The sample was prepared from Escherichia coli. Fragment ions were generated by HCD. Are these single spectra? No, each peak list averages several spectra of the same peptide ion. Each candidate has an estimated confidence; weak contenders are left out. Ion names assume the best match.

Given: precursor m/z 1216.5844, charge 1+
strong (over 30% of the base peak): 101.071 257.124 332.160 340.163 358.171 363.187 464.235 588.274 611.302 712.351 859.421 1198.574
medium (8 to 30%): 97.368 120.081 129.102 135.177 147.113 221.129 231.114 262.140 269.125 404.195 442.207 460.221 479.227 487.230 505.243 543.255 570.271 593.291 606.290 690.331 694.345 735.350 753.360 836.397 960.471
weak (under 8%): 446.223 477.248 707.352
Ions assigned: 101.071 (a_2+); 120.081 (imm F); 129.102 (y_1-H2O+); 147.113 (y_1+); 257.124 (b_3+); 262.140 (y_2+); 358.171 (b_4+); 363.187 (y_3+); 446.223 (y_4-H2O+); 464.235 (y_4+); 477.248 (a_5+); 487.230 (b_5-H2O+); 505.243 (b_5+); 588.274 (b_6-H2O+); 593.291 (y_5-H2O+); 606.290 (b_6+); 611.302 (y_5+); 694.345 (y_6-H2O+); 712.351 (y_6+); 735.350 (b_7-H2O+); 753.360 (b_7+); 836.397 (b_8-H2O+); 859.421 (y_7+); 960.471 (y_8+); 1198.574 (precursor-H2O+)
Peptide: AGQTFTFTTDK
Certainty: almost certain
Other contenders: n/a
PTMs: none
Molecular formula: C54H81N13O19
Matched intensity: 76%
Species: Escherichia coli
Order not fixed by the main ion series: A1-Q3